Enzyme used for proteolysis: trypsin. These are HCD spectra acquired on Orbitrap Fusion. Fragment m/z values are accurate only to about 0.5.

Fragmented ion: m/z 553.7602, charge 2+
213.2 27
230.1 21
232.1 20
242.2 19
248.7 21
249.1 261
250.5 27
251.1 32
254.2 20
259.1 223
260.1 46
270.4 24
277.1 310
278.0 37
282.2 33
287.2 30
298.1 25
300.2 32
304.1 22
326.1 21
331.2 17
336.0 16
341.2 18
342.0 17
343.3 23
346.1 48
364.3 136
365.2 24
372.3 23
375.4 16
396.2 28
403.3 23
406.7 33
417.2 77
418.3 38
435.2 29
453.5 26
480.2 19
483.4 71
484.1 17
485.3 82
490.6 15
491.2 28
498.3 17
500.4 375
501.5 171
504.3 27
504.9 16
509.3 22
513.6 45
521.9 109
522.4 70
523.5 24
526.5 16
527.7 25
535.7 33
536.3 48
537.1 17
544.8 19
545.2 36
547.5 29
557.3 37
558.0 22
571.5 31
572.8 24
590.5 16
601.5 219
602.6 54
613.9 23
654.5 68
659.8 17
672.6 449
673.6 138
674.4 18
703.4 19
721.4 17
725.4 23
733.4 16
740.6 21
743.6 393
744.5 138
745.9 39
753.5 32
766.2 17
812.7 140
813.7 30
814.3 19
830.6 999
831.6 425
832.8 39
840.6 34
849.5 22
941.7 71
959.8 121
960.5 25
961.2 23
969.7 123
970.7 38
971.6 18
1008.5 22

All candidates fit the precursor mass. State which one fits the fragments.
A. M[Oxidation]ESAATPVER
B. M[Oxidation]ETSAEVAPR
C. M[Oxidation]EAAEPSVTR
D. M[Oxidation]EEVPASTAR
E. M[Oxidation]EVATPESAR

M[Oxidation]ESAATPVER, choice A. Count of matched b and y ions: 13 for A, 8 for B, 6 for C, 7 for D and 4 for E.

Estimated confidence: 99%
Marked peaks:
249.1 → a2
277.1 → b2
364.3 → b3
365.2 → b3 iso1
435.2 → b4
500.4 → y4
501.5 → y4 iso1
601.5 → y5
602.6 → y5 iso1
654.5 → y6-H2O
672.6 → y6
673.6 → y6 iso1
743.6 → y7
744.5 → y7 iso1
830.6 → y8
831.6 → y8 iso1
941.7 → y9-H2O
959.8 → y9